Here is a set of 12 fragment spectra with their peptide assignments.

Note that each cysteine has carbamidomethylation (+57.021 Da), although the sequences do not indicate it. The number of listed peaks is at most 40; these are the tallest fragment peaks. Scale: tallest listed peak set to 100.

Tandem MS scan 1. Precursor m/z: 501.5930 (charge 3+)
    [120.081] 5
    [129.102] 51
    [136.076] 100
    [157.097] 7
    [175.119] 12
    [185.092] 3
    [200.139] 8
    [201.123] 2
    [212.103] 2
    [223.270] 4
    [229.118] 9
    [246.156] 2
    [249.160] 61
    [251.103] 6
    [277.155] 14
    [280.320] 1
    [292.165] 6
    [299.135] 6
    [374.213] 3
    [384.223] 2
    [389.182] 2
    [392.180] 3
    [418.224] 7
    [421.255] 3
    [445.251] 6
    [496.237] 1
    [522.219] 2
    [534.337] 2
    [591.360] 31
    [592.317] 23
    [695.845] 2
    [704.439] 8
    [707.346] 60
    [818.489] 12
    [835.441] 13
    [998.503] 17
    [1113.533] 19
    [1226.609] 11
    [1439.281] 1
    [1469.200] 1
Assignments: 175.119 -> y(1) +R; 246.156 -> y(2) +A; 374.213 -> y(3) +Q; 445.251 -> y(4) +A; 592.317 -> y(5) +F; 707.346 -> y(6) +D; 835.441 -> y(7) +K; 418.224 -> y(7)^2; 998.503 -> y(8) +Y; 1113.533 -> y(9) +D; 1226.609 -> y(10) +I; 277.155 -> b(2) +LY; 249.160 -> a(2); 201.123 -> internal-ID-28; 229.118 -> internal-ID; 292.165 -> internal-YK; 392.180 -> internal-YID; 522.219 -> internal-DYKD; 120.081 -> imm F; 136.076 -> imm Y
Best hit: LYIDYKDFAQAR, probability 99%
Mods: none
Cleavages seen: 10 of 11
Order not shown by the fragments: L1-Y2

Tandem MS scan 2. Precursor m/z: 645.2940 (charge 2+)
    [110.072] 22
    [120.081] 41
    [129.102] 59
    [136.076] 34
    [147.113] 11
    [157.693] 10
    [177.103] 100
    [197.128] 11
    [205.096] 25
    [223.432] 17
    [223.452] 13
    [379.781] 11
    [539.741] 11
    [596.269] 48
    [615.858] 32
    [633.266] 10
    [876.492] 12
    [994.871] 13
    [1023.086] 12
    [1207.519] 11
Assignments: 147.113 -> y(1) +K; 205.096 -> b(2) +GF; 633.266 -> b(6); 129.102 -> y(1)-18; 177.103 -> a(2); 120.081 -> imm F; 136.076 -> imm Y
Best hit: GFENNALM[+15.9949]SYK, probability 90%
Mods: oxidation on M8
Cleavages seen: 3 of 10
Order not shown by the fragments: G1-F2, E3-A6, L7-Y10

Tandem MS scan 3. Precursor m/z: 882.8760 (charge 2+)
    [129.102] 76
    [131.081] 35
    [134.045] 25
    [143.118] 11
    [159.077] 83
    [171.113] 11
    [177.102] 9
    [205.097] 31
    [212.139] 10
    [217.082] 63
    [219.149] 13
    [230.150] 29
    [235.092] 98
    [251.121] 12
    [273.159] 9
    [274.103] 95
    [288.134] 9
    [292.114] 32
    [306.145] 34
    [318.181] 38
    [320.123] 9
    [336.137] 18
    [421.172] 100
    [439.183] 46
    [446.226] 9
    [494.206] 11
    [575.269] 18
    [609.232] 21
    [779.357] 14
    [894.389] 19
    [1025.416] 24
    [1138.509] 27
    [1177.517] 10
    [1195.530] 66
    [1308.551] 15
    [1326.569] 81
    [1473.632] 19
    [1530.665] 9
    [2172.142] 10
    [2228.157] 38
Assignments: 134.045 -> y(1) +D; 235.092 -> y(2) +T; 292.114 -> y(3) +G; 439.183 -> y(4) +F; 230.150 -> b(2) +TK; 446.226 -> b(4) +SE; 575.269 -> b(5) +E; 779.357 -> b(7) +GF; 894.389 -> b(8) +D; 1025.416 -> b(9) +M; 1138.509 -> b(10) +L; 1195.530 -> b(11) +G; 1326.569 -> b(12) +M; 1473.632 -> b(13) +F; 1530.665 -> b(14) +G; 217.082 -> y(2)-18; 274.103 -> y(3)-18; 421.172 -> y(4)-18; 609.232 -> y(6)-18; 212.139 -> b(2)-18; 1177.517 -> b(11)-18; 1308.551 -> b(12)-18; 131.081 -> internal-GT-28; 143.118 -> internal-LG-28; 159.077 -> internal-GT; 171.113 -> internal-LG; 177.102 -> internal-GF-28; 205.097 -> internal-GF; 288.134 -> internal-FGT-18; 306.145 -> internal-FGT; 320.123 -> internal-GFD; 336.137 -> internal-GMF
Best hit: TKSEEGFDMLGMFGTD, probability 99%
Mods: none
Cleavages seen: 12 of 15
Order not shown by the fragments: T1-K2, S3-E4, G6-F7

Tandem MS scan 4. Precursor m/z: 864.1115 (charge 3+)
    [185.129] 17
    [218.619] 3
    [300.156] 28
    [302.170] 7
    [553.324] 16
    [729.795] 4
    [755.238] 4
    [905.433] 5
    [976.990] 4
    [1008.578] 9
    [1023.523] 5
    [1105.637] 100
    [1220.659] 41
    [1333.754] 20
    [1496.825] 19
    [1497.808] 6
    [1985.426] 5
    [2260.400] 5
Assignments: 1008.578 -> y(9); 1105.637 -> y(10) +P; 553.324 -> y(10)^2; 1220.659 -> y(11) +D; 1333.754 -> y(12) +I; 1496.825 -> y(13) +Y; 185.129 -> b(2) +LA; 300.156 -> b(3) +D
Best hit: LADAGFGFESVYIDPSYSAAILRK, probability 90%
Mods: none
Cleavages seen: 7 of 23
Order not shown by the fragments: L1-A2, A4-V11, S16-K24

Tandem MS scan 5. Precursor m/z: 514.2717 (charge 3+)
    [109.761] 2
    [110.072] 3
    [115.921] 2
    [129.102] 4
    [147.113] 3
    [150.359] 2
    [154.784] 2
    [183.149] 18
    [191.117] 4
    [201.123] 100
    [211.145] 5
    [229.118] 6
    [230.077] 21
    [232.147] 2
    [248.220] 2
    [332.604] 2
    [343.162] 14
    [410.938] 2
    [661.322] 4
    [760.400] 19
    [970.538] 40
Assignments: 147.113 -> y(1) +K; 760.400 -> y(6); 970.538 -> y(8) +PI; 229.118 -> b(2) +DL; 343.162 -> b(3) +N; 129.102 -> y(1)-18; 201.123 -> a(2); 183.149 -> internal-LP-28; 211.145 -> internal-LP; 230.077 -> internal-ND; 110.072 -> imm H
Best hit: DLNDLPIVTHFEK, probability 99%
Mods: none
Cleavages seen: 5 of 12
Order not shown by the fragments: D1-L2, D4-L5, P6-I7, V8-E12

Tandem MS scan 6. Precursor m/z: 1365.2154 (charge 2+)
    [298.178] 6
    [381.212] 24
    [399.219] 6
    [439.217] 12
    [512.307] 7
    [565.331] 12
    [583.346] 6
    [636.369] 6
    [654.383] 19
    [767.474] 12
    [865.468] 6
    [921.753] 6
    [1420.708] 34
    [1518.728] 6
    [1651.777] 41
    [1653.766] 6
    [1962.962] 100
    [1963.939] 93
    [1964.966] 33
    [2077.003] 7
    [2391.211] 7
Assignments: 439.217 -> y(3) +YEK; 865.468 -> y(7); 1420.708 -> y(12); 1651.777 -> y(14) +CA; 1962.962 -> y(17) +PTI; 654.383 -> b(7); 767.474 -> b(8) +L; 636.369 -> b(7)-18; 298.178 -> internal-PSL; 512.307 -> internal-PSLTL
Best hit: AIAPSLTLPTICAPICNAVVEVYEK, probability 90%
Mods: only the fixed ones
Cleavages seen: 6 of 24
Order not shown by the fragments: A1-T7, P9-I11, C12-A13, P14-A18, V19-V22, Y23-K25

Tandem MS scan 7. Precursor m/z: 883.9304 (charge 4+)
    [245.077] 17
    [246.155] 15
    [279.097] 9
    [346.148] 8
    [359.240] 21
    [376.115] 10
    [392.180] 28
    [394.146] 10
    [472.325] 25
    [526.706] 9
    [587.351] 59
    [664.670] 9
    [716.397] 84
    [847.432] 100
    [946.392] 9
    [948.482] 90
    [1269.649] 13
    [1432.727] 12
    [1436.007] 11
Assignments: 246.155 -> y(2) +AR; 359.240 -> y(3) +L; 472.325 -> y(4) +I; 587.351 -> y(5) +D; 716.397 -> y(6) +E; 847.432 -> y(7) +M; 948.482 -> y(8) +T; 946.392 -> b(8); 245.077 -> internal-DE; 376.115 -> internal-MED
Best hit: DKDHGTYELALELLKDELEDEQTMEDILAR, probability 90%
Mods: none
Cleavages seen: 8 of 29
Order not shown by the fragments: D1-E8, L9-Q22, A29-R30

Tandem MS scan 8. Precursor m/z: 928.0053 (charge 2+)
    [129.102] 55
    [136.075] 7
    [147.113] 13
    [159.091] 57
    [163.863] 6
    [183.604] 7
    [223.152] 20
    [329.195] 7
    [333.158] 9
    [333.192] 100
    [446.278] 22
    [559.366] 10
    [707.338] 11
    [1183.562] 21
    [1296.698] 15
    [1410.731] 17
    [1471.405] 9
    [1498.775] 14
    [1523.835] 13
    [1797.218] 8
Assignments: 147.113 -> y(1) +K; 333.192 -> y(2) +W; 446.278 -> y(3) +L; 559.366 -> y(4) +L; 707.338 -> b(6); 1183.562 -> b(10); 129.102 -> y(1)-18; 159.091 -> imm W
Best hit: KTQSDFIESFLLLWK, probability 90%
Mods: none
Cleavages seen: 6 of 14
Order not shown by the fragments: K1-F6, I7-F10

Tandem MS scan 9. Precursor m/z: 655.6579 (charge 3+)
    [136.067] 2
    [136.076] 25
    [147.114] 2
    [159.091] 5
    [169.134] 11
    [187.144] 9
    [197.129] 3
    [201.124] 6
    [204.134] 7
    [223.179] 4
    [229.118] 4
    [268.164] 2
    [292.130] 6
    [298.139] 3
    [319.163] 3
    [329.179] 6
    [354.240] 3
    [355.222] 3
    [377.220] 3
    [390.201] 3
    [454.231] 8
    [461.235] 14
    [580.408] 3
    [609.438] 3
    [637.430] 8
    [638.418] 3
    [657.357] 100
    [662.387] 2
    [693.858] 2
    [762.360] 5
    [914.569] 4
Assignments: 147.114 -> y(1) +K; 204.134 -> y(2) +G; 319.163 -> y(3) +D; 390.201 -> y(4) +A; 461.235 -> y(5) +A; 657.357 -> y(7) +PV; 329.179 -> y(7)^2; 292.130 -> b(3) +AGY; 762.360 -> b(7); 169.134 -> internal-VP-28; 197.129 -> internal-VP; 201.124 -> internal-ID-28; 229.118 -> internal-ID; 268.164 -> internal-PVA; 454.231 -> internal-PVAAD; 136.076 -> imm Y
Best hit: AGYIDLEFDQGVPVAADGK, probability 90%
Mods: none
Cleavages seen: 8 of 18
Order not shown by the fragments: A1-Y3, I4-E7, F8-V12, P13-V14

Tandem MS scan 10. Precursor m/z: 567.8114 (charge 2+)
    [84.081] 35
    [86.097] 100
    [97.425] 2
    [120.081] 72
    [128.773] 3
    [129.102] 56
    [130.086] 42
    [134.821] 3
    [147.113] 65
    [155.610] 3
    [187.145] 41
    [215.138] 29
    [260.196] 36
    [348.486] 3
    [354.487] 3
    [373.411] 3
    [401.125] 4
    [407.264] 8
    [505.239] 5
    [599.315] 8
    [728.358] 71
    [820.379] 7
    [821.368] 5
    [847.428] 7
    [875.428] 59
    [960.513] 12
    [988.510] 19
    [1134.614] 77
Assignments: 147.113 -> y(1) +K; 260.196 -> y(2) +L; 407.264 -> y(3) +F; 599.315 -> b(5); 728.358 -> b(6) +E; 875.428 -> b(7) +F; 988.510 -> b(8) +L; 129.102 -> y(1)-18; 130.086 -> y(1)-17; 847.428 -> a(7); 960.513 -> a(8); 1134.614 -> parent; 84.081 -> imm K-17; 86.097 -> imm L/I; 120.081 -> imm F
Best hit: REEAIEFLK, probability 98%
Mods: none
Cleavages seen: 4 of 8
Order not shown by the fragments: R1-I5

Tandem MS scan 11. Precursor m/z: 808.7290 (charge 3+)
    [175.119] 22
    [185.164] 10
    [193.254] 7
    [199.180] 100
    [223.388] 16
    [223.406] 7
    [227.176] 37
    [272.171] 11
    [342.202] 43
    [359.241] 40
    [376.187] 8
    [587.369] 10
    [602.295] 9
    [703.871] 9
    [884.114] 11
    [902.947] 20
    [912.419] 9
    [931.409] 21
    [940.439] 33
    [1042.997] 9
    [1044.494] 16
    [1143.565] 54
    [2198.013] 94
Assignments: 175.119 -> y(1) +R; 359.241 -> y(3) +IA; 940.439 -> y(8); 2198.013 -> y(18); 227.176 -> b(2) +IL; 342.202 -> b(3) +D; 199.180 -> a(2); 376.187 -> internal-LDF
Best hit: ILDFLSTFREFDYSESDIAR, probability 90%
Mods: none
Cleavages seen: 5 of 19
Order not shown by the fragments: F4-D12, Y13-D17, I18-A19

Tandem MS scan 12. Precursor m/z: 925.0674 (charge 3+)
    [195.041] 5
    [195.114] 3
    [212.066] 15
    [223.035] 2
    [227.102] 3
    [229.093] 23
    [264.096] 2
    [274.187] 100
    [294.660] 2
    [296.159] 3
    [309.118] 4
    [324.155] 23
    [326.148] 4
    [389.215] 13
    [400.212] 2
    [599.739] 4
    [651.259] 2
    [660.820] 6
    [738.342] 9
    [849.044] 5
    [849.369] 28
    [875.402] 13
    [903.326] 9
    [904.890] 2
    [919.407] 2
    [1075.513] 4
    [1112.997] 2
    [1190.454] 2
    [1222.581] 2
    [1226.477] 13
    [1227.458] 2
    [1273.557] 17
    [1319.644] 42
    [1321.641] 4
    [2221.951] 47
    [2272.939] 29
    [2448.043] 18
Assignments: 274.187 -> y(2) +VR; 389.215 -> y(3) +D; 195.114 -> y(3)^2; 738.342 -> y(6) +FSD; 875.402 -> y(7) +H; 1075.513 -> y(9) +SL; 1222.581 -> y(10) +F; 1319.644 -> y(11) +P; 2221.951 -> y(18); 2448.043 -> y(20) +PE; 849.044 -> y(21)^3 +P; 229.093 -> b(2) +NN; 326.148 -> b(3) +P; 212.066 -> b(2)-17; 309.118 -> b(3)-17; 227.102 -> internal-PE; 324.155 -> internal-PPE
Best hit: NNPPEPCQYCGHPFSLHFSDDVR, probability 90%
Mods: only the fixed ones
Cleavages seen: 10 of 22
Order not shown by the fragments: P4-E5, P6-H12, S15-L16, F18-D20, V22-R23

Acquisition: The sample derives from Nitrososphaera viennensis EN76. The study examines how the soil ammonia-oxidizing archaeon Nitrososphaera viennensis responds to copper limitation induced by the chelator TETA. Transcriptomics compared copper-limited and copper-replete cultures. Proteomics covered only two copper-limited cultures harvested on day 13, with no control proteomes. Proteins were cut into peptides with trypsin. The spectra were recorded on Q Exactive Plus. The software merged each recognised isotope cluster into one peak at charge 1.